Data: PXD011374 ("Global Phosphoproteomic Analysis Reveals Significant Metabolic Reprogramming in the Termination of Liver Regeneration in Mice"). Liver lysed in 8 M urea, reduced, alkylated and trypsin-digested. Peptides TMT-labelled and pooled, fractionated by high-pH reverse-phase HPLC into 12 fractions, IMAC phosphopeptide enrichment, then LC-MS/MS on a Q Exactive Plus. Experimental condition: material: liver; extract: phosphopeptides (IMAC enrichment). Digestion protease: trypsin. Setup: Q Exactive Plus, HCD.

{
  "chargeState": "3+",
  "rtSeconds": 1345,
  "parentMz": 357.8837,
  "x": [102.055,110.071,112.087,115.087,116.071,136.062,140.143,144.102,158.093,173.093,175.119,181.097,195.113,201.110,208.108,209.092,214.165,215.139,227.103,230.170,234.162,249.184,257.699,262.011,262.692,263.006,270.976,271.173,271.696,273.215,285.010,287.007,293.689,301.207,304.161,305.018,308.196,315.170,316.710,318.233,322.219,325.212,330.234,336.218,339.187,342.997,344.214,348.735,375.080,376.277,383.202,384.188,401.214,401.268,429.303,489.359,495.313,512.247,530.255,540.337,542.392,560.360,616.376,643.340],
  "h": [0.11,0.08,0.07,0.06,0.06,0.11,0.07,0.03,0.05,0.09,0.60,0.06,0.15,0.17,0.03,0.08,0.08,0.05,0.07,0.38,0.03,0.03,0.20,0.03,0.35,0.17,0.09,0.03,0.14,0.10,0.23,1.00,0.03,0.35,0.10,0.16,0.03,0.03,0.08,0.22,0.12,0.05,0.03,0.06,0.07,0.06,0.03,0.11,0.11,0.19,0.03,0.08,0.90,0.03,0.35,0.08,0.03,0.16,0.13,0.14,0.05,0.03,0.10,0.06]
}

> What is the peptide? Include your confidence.
AK[+229.1629]LEPER
Chance of being right: 0.98

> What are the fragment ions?
y3 (401.214) | y1 (175.119) | tag ion (230.170) | b3-H2O(2+) (262.692) | b2 (429.303) | y3(2+) (201.110) | y4-H2O (512.247) | b3(2+) (271.696) | y4 (530.255) | Imm-E (102.055) | y2 (304.161) | y3-NH3 (384.188) | Imm-R-NH3 (112.087) | y5 (643.340) | b4(2+) (336.218) | y1-NH3 (158.093) | y3-H2O (383.202)

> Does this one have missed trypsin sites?
Yes, 1: after K2.